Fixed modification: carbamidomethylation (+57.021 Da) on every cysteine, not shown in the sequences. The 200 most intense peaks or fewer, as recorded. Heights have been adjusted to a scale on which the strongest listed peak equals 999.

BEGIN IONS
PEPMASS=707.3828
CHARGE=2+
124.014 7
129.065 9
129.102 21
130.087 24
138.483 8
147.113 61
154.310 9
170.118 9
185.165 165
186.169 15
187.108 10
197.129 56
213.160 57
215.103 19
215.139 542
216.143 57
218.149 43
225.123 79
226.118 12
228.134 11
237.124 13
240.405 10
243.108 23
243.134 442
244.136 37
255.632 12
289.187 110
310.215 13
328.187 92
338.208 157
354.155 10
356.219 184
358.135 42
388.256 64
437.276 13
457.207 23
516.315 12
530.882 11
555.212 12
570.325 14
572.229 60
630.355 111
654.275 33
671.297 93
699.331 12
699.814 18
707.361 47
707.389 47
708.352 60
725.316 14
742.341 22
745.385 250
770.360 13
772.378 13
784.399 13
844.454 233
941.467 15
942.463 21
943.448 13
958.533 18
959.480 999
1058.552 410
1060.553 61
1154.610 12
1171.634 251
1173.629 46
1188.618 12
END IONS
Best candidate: EILVDVDNQVAAK
Confidence: firm
Modifications: none
Elemental formula: C61H104N16O22
Mass error: -0.0 ppm
Cleavages seen: 11 of 12
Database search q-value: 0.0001
Stretches of unproven order: E1-I2
Ions assigned: 959.480 is y9+, 215.139 is a2+, 243.134 is b2+, 1058.552 is y10+, 1171.634 is y11+, 745.385 is y7+, 844.454 is y8+, 356.219 is b3+, 185.165 is int LV-CO, 338.208 is b3-H2O+, 630.355 is y6+, 289.187 is y3+, 328.187 is int LVD, 225.123 is b2-H2O+, 388.256 is y4+, 147.113 is y1+, 213.160 is int LV, 216.143 is a2+ 13C, 218.149 is y2+, 358.135 is int DNQ, 244.136 is b2+ 13C, 130.087 is y1-NH3+, 457.207 is int VDNQ, 243.108 is int NQ, 129.102 is y1-H2O+, 942.463 is y9-NH3+, 215.103 is int VD, 941.467 is y9-H2O+, 186.169 is int LV-CO 13C, 437.276 is b4-H2O+, 1154.610 is y11-NH3+, 516.315 is y5+, 228.134 is int QV, 187.108 is int VD-CO

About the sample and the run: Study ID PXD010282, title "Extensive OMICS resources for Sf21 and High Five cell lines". The study's record names Spodoptera frugiperda and Trichoplusia ni. The sample: strain: High Five; material: cells; extract: tryptic peptides, high pH reversed-phase prefractionated; method: MaxQuant Andromeda peak list, HCD FTMS. Protease for the digest: trypsin. Fragments with a clear isotope pattern were recalculated as singly charged ions.